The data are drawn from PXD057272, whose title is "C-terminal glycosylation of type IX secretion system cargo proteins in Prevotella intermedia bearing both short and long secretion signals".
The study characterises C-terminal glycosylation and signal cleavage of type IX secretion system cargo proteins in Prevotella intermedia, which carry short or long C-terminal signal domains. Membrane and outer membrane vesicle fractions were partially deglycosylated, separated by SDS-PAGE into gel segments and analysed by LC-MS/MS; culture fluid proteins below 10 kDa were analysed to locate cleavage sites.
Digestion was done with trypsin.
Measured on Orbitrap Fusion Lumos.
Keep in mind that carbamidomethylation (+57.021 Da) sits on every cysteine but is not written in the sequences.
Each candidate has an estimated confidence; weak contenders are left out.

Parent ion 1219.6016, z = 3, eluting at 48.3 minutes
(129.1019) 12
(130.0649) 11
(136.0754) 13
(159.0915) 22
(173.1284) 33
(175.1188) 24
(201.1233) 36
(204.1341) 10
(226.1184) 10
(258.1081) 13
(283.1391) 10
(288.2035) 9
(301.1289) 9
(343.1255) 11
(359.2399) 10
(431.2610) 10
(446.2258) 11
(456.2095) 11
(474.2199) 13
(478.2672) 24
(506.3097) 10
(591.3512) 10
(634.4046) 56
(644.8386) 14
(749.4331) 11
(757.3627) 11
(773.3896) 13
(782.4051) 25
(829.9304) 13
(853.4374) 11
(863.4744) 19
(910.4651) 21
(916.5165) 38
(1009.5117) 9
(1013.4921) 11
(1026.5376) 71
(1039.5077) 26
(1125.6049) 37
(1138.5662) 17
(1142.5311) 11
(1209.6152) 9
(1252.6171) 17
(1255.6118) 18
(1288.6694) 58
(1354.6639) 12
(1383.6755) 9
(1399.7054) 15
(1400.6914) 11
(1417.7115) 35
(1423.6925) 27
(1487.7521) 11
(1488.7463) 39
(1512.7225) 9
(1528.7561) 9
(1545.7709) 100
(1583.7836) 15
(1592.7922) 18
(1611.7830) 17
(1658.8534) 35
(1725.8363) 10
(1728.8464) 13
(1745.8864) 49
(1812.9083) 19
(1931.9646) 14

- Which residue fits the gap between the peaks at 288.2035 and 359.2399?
  The residue mass of alanine (A) is 71.0371, which matches the gap of 71.0364.

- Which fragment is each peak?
  175.1188 [y1 +R], 288.2035 [y2 +L], 359.2399 [y3 +A], 506.3097 [y4 +F], 634.4046 [y5 +K], 749.4331 [y6 +D], 863.4744 [y7 +N], 1026.5376 [y8 +Y], 1125.6049 [y9 +V], 1288.6694 [y10 +Y], 644.8386 [y10 2+], 1417.7115 [y11 +E], 1488.7463 [y12 +A], 1545.7709 [y13 +G], 773.3896 [y13 2+], 1658.8534 [y14 +L], 829.9304 [y14 2+], 1745.8864 [y15 +S], 1931.9646 [y16 +W], 1728.8464 [y31 2+], 201.1233 [b2 +SL], 474.2199 [b5 +SDA], 1013.4921 [b11], 1142.5311 [b12 +E], 1255.6118 [b13 +L], 1383.6755 [b14 +Q], 1512.7225 [b15 +E], 1611.7830 [b16 +V], 1725.8363 [b17 +N], 1009.5117 [y8-NH3], 1399.7054 [y11-H2O], 1400.6914 [y11-NH3], 1528.7561 [y13-NH3], 1583.7836 [y28-NH3 2+], 456.2095 [b5-H2O], 173.1284 [a2], 446.2258 [a5], 226.1184 [internal APG], 258.1081 [internal QE], 283.1391 [internal APGG], 301.1289 [internal NW], 136.0754 [immonium Y], 159.0915 [immonium W]

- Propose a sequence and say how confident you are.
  {"SLSDAPGGAKEELQEVNWSLGAEYVYNDKFALR": 0.99}

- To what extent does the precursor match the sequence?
  Calculated m/z: 1219.6004; error: +1.0 ppm.

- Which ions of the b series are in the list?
  b2, b5, b11, b12, b13, b14, b15, b16 and b17.